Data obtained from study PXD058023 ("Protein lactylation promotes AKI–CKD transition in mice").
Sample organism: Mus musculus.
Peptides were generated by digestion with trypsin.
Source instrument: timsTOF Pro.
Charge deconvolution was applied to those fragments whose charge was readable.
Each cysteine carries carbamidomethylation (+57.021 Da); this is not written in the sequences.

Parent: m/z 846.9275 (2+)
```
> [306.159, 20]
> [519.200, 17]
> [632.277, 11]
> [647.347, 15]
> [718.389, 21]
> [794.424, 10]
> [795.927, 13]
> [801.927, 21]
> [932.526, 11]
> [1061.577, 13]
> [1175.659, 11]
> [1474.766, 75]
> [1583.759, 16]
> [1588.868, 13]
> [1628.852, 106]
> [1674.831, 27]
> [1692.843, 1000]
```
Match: M(ox)AHYLEK(hib)ALLDMR
Assignment confidence: 0.40
Alternatives: another sequence or form (prob. 0.60)
Measured neutral mass: 1691.840 Da
Labelled peaks: 306.159: y2, 647.347: y5, 718.389: y6, 932.526: y7, 1061.577: y8, 1474.766: y11, 519.200: b4, 632.277: b5, 1692.843: precursor